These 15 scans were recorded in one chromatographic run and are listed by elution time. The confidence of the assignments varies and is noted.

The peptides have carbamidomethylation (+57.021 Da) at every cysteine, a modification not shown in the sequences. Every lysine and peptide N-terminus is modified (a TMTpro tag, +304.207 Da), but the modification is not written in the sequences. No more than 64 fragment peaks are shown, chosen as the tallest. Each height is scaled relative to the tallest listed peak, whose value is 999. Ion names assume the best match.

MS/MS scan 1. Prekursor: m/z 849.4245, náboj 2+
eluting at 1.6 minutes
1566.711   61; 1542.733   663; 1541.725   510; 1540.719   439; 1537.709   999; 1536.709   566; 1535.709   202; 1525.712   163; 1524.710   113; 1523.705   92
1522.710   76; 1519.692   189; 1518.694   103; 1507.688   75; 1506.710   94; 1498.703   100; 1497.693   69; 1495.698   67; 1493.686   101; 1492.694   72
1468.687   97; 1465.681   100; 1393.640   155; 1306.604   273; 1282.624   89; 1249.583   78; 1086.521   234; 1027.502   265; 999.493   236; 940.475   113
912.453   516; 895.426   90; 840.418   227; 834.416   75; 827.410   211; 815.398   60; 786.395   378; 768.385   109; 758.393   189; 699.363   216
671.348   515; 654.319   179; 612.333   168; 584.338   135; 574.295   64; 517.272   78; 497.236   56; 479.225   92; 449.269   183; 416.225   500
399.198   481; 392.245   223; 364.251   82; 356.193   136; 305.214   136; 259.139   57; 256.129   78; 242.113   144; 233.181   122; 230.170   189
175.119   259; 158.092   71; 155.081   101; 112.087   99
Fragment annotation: y1 175.12; y4 416.23; y5 517.27; y6 574.30; y7 671.35; y9 815.40; y10 912.45; y11 999.49; y12 1086.52; y13 1249.58; y14 1306.60; b1 392.25; b2 449.27; b3 612.33; b4 699.36; b5 786.40; b7 940.48; b8 1027.50; b11 1282.62; y1-NH3 158.09; y4-NH3 399.20; y7-NH3 654.32; y10-NH3 895.43; b5-H2O 768.39; a1 364.25; a3 584.34; precursor-H2O++ 840.42; internal-PG 155.08; internal-SPG 242.11; internal-PGT 256.13; internal-PGSPGT 497.24; imm(R-NH3) 112.09; tag ion 305.21
Candidate peptides:
1. SGYSSPGSPGTPGSR (0.99)

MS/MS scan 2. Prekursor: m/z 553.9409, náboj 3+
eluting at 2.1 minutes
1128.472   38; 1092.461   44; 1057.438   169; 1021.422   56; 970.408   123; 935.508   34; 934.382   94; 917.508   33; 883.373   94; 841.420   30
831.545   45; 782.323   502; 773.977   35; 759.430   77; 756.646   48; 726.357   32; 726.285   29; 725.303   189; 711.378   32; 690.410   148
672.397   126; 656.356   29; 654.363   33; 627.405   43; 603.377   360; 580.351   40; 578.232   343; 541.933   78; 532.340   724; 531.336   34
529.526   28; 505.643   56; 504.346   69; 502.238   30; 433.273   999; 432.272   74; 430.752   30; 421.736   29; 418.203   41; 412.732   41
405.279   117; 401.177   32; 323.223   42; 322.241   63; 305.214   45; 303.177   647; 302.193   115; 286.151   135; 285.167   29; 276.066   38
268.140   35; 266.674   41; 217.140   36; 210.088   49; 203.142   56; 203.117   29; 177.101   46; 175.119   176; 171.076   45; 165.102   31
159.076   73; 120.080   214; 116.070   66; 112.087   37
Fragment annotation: y1 175.12; y2 303.18; y3 418.20; y4 578.23; y5 725.30; y6 782.32; y7 883.37; y8 970.41; y9 1057.44; y10 1128.47; b1 433.27; b2 532.34; b3 603.38; b4 690.41; b7 935.51; y2-H2O 285.17; y2-NH3 286.15; y3-NH3 401.18; b4-H2O 672.40; b5-H2O 759.43; a1 405.28; a2 504.35; internal-AS 159.08; internal-CD 276.07; imm(R-NH3) 112.09; imm(F) 120.08; tag ion 305.21
Candidate peptides:
1. QVASSTGFCDQR (0.99)

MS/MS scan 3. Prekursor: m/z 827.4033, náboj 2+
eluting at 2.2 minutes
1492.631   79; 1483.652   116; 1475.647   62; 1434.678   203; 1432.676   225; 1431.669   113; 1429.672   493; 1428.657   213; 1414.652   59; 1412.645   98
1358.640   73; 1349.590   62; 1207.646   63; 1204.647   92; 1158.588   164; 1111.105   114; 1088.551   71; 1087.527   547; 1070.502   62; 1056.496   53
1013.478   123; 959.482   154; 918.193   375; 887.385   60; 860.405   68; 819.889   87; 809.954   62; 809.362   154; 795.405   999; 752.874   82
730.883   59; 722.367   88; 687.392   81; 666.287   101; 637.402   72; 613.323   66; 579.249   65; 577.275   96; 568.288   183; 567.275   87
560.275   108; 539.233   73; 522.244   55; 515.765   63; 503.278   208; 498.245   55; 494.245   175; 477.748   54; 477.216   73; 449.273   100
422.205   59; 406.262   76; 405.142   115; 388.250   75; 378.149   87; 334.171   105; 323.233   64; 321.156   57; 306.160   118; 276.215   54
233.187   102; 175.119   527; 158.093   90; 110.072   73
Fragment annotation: y1 175.12; y4 560.28; y6 860.41; y7 959.48; y8 1087.53; b2 567.28; y1-NH3 158.09; y8-NH3 1070.50; b2-CH4SO 503.28; b7-CH4SO 1158.59; precursor-CH4SO++ 795.41
Candidate peptides:
1. M[+15.9949]DQVNWQQER (0.99)

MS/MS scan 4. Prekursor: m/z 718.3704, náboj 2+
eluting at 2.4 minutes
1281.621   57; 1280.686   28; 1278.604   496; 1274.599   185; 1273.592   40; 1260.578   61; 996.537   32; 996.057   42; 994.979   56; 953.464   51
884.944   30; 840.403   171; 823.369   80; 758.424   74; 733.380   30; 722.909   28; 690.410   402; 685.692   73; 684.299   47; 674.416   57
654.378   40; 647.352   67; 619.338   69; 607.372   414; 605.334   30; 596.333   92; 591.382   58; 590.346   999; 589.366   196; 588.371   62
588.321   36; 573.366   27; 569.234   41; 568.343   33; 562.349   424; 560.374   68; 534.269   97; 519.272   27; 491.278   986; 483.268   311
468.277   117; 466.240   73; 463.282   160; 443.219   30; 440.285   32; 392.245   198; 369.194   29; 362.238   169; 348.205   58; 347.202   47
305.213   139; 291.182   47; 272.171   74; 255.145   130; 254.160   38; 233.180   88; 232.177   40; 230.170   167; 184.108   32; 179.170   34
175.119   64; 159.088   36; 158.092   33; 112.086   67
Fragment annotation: y1 175.12; y2 272.17; y4 483.27; y7 840.40; b1 468.28; b2 596.33; b5 953.46; y1-NH3 158.09; y2-H2O 254.16; y2-NH3 255.15; y4-NH3 466.24; y7-NH3 823.37; a1 440.29; a2 568.34; imm(R-NH3) 112.09; tag ion 305.21
Candidate peptides:
1. YQPMEPNPR (0.99)

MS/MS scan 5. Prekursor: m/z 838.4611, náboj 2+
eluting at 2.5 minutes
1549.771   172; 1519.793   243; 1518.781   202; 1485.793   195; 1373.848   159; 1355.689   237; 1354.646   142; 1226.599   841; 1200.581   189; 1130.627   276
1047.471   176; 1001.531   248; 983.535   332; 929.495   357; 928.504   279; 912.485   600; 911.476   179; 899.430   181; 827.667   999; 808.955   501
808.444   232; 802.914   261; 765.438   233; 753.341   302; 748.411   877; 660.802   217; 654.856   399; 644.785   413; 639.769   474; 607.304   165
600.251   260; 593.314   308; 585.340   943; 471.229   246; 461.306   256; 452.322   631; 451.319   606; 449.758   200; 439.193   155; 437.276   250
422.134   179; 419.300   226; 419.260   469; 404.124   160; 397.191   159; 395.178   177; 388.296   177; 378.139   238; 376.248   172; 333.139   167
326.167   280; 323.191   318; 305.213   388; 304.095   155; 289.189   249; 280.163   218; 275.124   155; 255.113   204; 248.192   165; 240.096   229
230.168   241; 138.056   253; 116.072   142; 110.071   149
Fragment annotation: y1 451.32; y4 765.44; y5 928.50; b2 419.26; b5 748.41; b6 911.48; tag ion 305.21
Candidate peptides:
1. GGTVEYANEK (0.90)

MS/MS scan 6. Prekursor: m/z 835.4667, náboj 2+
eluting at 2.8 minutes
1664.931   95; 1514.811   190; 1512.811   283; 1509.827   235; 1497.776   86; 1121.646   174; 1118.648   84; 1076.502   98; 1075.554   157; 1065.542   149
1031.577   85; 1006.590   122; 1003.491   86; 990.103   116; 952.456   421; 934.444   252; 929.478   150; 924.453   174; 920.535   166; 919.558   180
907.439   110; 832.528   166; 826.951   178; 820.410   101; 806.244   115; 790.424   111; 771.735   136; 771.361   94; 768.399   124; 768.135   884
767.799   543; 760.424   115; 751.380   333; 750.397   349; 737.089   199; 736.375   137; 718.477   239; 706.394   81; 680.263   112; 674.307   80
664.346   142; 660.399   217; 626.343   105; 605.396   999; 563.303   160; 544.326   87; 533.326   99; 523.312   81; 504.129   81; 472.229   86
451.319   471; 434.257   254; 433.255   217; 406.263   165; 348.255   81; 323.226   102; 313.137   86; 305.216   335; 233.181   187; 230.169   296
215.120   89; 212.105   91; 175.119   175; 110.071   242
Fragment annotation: y1 451.32; y3 605.40; y4 718.48; y5 832.53; y6 919.56; y7 1006.59; b1 434.26; b2 563.30; b3 664.35; b4 751.38; b6 952.46; b7 1065.54; b5-H2O 820.41; b6-H2O 934.44; a1 406.26; precursor-NH3++ 826.95; tag ion 305.22
Candidate peptides:
1. EETSSNLPGK (0.99)

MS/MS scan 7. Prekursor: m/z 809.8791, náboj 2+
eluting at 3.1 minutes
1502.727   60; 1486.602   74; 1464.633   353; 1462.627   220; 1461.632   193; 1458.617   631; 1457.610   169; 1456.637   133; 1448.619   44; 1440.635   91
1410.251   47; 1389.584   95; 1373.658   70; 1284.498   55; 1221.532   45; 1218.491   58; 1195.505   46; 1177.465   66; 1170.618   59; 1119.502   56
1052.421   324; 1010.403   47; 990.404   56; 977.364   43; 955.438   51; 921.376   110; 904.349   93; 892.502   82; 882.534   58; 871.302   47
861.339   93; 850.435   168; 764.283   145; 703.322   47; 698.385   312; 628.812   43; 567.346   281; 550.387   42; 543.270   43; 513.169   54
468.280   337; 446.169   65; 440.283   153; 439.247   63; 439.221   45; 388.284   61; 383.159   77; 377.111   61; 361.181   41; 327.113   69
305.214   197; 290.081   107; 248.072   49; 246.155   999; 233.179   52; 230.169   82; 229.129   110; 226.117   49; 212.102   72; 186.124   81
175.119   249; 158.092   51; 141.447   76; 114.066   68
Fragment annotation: y1 175.12; y2 246.16; y3 361.18; y8 921.38; y9 1052.42; b1 468.28; b2 567.35; b3 698.39; y1-NH3 158.09; y2-NH3 229.13; y8-NH3 904.35; a1 440.28; internal-SCE 377.11; tag ion 305.21
Candidate peptides:
1. YVMPSCESDAR (0.99)

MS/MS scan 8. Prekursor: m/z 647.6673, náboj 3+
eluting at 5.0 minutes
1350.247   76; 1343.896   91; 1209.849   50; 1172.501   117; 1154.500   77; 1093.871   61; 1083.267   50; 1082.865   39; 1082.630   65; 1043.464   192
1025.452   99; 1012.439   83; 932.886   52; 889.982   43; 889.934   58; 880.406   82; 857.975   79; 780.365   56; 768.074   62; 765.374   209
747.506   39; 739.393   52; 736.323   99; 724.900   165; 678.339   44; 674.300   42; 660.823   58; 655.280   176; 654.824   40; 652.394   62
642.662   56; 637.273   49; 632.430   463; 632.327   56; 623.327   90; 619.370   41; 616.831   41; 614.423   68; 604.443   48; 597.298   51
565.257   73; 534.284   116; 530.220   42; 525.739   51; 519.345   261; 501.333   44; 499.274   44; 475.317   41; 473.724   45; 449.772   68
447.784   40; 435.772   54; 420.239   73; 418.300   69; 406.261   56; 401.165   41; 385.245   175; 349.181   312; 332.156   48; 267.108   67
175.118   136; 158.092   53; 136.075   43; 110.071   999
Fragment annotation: y1 175.12; y3 349.18; y5 565.26; y6 678.34; y7 765.37; y8 880.41; y9 1043.46; y10 1172.50; y11++ 655.28; b1 418.30; b2 519.35; b3 632.43; b4++ 385.25; b5++ 449.77; b8++ 632.33; b10++ 739.39; y1-NH3 158.09; y3-NH3 332.16; y9-H2O 1025.45; y10-H2O 1154.50; b2-H2O 501.33; b3-H2O 614.42; b8-H2O++ 623.33; a3 604.44; internal-HE 267.11; imm(H) 110.07; imm(Y) 136.08
Candidate peptides:
1. ITIHEYDSITDSSR (0.99)

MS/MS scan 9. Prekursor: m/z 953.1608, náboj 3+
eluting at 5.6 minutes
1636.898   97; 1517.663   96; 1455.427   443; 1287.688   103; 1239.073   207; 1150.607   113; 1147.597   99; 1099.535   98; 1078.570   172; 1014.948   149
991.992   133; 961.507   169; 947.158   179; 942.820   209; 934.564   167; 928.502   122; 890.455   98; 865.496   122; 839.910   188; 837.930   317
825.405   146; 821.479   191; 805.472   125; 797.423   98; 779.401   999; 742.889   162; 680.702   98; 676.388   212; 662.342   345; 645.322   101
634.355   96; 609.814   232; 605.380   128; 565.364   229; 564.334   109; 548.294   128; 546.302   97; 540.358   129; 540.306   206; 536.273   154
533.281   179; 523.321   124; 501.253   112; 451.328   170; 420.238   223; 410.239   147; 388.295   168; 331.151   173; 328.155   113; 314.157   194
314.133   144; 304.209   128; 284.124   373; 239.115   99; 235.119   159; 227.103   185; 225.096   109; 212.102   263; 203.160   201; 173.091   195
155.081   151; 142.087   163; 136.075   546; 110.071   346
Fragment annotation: y2 565.36; y4 821.48; y5 934.56; y14++ 890.46; b5 805.47; b8 1078.57; y3-NH3 676.39; y13-H2O++ 837.93; b9-H2O 1147.60; precursor-H2O+++ 947.16
Candidate peptides:
1. TANLTGTDSPETDASASLQQNK (0.90)

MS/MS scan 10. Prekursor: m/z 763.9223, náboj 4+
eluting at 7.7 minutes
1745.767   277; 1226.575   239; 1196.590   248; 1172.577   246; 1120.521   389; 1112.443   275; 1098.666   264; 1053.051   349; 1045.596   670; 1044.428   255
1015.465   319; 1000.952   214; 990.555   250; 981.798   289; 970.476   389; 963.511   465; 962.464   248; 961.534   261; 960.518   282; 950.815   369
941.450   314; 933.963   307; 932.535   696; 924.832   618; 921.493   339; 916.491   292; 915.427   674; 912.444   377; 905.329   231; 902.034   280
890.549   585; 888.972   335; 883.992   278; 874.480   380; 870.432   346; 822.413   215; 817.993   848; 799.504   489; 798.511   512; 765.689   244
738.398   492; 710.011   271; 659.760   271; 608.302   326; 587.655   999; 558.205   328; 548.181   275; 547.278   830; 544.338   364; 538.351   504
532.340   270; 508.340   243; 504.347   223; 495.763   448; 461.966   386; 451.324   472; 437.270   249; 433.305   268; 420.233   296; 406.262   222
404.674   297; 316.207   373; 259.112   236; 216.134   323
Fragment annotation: y1 451.32; y2 508.34; y4 738.40; y6 963.51; b2 532.34; b6 960.52; b11++ 932.54; b13++ 1045.60; y8-NH3 1172.58; a2 504.35
Candidate peptides:
1. NIVVDDITEQKPEPQDDGK (0.90)

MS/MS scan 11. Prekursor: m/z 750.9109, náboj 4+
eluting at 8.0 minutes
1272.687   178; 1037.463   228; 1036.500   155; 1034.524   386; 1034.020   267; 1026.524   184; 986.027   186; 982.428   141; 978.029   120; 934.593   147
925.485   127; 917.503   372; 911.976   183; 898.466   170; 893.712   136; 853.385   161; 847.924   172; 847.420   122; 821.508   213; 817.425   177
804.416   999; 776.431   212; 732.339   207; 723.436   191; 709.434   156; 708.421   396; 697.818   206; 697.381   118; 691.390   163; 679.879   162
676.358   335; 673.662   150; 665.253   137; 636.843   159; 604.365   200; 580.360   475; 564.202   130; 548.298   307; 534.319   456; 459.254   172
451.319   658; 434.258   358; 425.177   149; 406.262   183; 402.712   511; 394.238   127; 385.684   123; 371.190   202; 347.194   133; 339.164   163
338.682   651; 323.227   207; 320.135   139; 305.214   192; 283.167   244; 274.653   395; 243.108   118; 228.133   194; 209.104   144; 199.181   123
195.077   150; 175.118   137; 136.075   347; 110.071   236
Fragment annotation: y1 451.32; y2 580.36; y3 708.42; y4 821.51; y5 934.59; y9++ 679.88; y14++ 986.03; b1 434.26; b2 548.30; b3 676.36; b4 804.42; b5 917.50; b8 1272.69; b15++ 1034.02; y3-NH3 691.39; b13-NH3++ 925.49; a1 406.26; internal-IQE 371.19; internal-ESHA 425.18; imm(H) 110.07; tag ion 305.21; b15++ 13C 1034.52
Candidate peptides:
1. ENQQIINQIQESHAEIIQEK (0.99)

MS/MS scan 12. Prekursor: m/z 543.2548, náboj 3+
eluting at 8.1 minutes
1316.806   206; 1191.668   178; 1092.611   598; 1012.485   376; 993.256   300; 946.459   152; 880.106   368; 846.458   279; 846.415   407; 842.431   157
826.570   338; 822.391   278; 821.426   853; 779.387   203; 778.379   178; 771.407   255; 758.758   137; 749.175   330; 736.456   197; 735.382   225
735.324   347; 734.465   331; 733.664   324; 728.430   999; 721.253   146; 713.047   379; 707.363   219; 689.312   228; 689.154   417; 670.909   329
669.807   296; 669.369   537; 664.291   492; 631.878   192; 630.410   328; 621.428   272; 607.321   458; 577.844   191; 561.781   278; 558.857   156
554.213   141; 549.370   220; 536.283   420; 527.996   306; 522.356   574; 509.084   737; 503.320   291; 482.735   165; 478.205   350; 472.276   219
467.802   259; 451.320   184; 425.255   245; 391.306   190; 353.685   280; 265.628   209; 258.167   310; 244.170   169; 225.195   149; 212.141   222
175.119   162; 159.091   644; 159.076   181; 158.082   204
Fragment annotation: y1 175.12; y4 478.21; y5 664.29; y6 735.32; b3 707.36; b4 822.39; b6-H2O 946.46; imm(W) 159.09
Candidate peptides:
1. WDTDAAWGMDR (0.90)

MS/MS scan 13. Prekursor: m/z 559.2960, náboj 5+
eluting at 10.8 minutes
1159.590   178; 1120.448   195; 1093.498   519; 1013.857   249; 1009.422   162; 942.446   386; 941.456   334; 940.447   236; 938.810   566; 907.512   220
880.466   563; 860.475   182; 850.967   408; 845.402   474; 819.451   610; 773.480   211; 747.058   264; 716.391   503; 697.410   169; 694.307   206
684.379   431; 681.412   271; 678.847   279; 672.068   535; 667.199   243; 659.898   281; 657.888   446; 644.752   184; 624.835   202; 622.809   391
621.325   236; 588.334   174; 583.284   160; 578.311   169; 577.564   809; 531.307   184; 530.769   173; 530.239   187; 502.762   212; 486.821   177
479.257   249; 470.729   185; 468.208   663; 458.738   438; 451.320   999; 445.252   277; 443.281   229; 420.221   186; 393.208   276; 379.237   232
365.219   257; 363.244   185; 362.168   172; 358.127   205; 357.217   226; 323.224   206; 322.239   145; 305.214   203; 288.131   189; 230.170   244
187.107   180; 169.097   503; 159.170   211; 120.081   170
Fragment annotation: y1 451.32; y3 681.41; y5 907.51; b3 578.31; b6 941.46; y5-H2O++ 445.25; y6-H2O++ 502.76; y10-H2O++ 678.85; imm(F) 120.08; tag ion 305.21
Candidate peptides:
1. ESGTDFPIPAVPPGTDPETEK (0.90)

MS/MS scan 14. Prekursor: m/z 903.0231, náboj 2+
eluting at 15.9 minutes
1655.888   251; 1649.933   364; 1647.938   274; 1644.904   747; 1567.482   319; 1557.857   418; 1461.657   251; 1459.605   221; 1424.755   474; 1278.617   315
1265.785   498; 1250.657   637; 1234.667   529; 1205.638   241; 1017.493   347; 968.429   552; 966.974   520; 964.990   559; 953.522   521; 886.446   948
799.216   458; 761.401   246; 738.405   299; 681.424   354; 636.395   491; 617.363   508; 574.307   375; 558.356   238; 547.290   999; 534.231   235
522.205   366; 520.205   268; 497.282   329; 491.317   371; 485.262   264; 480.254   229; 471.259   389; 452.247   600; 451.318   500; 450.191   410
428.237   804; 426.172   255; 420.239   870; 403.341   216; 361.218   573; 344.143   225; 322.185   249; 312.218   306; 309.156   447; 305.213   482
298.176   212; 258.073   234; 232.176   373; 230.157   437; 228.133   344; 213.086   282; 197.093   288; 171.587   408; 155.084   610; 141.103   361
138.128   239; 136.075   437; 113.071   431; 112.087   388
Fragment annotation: y2 322.19; y4 480.25; b3 558.36; imm(R-NH3) 112.09; tag ion 305.21
Candidate peptides:
1. GPVLAWINAVSAFR (0.60)

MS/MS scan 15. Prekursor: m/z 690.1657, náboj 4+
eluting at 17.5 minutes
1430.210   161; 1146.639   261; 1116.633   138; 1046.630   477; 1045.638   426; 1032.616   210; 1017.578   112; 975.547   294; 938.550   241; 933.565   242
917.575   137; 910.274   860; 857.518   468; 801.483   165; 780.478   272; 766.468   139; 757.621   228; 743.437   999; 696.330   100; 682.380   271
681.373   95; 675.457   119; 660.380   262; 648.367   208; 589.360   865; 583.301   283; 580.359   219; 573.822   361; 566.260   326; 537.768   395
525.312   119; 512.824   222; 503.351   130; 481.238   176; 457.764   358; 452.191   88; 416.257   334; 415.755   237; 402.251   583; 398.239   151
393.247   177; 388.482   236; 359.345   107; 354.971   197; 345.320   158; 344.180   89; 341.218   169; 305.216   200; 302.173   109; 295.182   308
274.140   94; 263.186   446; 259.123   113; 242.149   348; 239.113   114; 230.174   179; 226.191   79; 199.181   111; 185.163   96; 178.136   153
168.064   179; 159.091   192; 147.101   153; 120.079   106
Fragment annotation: y2 580.36; y4++ 415.76; y7 1146.64; y7++ 573.82; b3 589.36; y5-NH3++ 457.76; internal-LVQ 341.22; internal-LTE 344.18; internal-THLE 481.24
Candidate peptides:
1. NIGLTELVQIIINTTHLEK (0.90)

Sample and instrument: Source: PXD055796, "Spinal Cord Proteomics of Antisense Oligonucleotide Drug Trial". Derived from Homo sapiens. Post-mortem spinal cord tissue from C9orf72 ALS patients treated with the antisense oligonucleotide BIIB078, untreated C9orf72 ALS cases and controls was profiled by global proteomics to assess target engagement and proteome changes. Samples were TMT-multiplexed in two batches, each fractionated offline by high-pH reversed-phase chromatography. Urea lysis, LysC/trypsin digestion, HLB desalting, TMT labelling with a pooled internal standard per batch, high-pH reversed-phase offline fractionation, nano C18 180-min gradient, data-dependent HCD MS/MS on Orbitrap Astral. Sample conditions: run type: fraction series; material: spinal cord tissue; extract: high-pH reversed-phase peptide fraction; fraction: 62. Protease for the digest: trypsin. Spectra were acquired by HCD fragmentation; the instrument was Orbitrap Astral.